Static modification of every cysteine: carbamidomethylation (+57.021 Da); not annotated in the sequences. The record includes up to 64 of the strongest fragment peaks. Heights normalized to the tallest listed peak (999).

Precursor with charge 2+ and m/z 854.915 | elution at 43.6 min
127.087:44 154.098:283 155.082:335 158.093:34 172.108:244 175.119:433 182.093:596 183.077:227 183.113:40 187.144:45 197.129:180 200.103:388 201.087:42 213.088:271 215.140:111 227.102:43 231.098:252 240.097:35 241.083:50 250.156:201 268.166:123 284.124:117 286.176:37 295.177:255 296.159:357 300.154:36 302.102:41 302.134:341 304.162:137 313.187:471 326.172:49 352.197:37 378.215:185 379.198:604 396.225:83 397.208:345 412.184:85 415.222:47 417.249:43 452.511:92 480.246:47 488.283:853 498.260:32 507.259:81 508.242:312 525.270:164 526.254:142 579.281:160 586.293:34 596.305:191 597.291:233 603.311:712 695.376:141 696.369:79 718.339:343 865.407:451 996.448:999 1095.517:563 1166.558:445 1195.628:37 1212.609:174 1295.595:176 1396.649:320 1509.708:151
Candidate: QALTEAVMFDDAIER (secure, 99%)
Elemental formula: C73H117N19O26S; Monoisotopic mass: 1707.8138 Da; Explained intensity: 77%; Backbone bonds with an ion: 13 of 14; Protein match: Intestinal-type alkaline phosphatase (ALPI, P09923); Protein positions: 345-359; Measured neutral mass: 1707.815 Da; Order not fixed by the main ion series: Q1-A2
Peak assignments:
127.087 44 ?
154.098 283 ?
155.082 335 ?
158.093 34 y1-NH3
172.108 244 a2
175.119 433 y1
182.093 596 b2-H2O
183.077 227 b2-NH3
183.113 40 ?
187.144 45 internal LT-CO
197.129 180 internal LT-H2O
200.103 388 b2
201.087 42 internal EA
213.088 271 internal TE-H2O
215.140 111 internal LT
227.102 43 ?
231.098 252 internal TE
240.097 35 ?
241.083 50 ?
250.156 201 ?
268.166 123 internal ALT-H2O
284.124 117 internal TEA-H2O
286.176 37 internal ALT
295.177 255 b3-H2O
296.159 357 b3-NH3
300.154 36 internal EAV
302.102 41 ?
302.134 341 internal TEA
304.162 137 y2
313.187 471 b3
326.172 49 ?
352.197 37 ?
378.215 185 ?
379.198 604 ?
396.225 83 b4-H2O
397.208 345 b4-NH3
412.184 85 ?
415.222 47 internal ALTE
417.249 43 y3
452.511 92 ?
480.246 47 ?
488.283 853 y4
498.260 32 ?
507.259 81 ?
508.242 312 ?
525.270 164 b5-H2O
526.254 142 b5-NH3
579.281 160 ?
586.293 34 ?
596.305 191 b6-H2O
597.291 233 b6-NH3
603.311 712 y5
695.376 141 b7-H2O
696.369 79 ?
718.339 343 y6
865.407 451 y7
996.448 999 y8
1095.517 563 y9
1166.558 445 y10
1195.628 37 ?
1212.609 174 ?
1295.595 176 y11
1396.649 320 y12
1509.708 151 ?

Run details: Sample organism: Homo sapiens. The fragments were produced by HCD.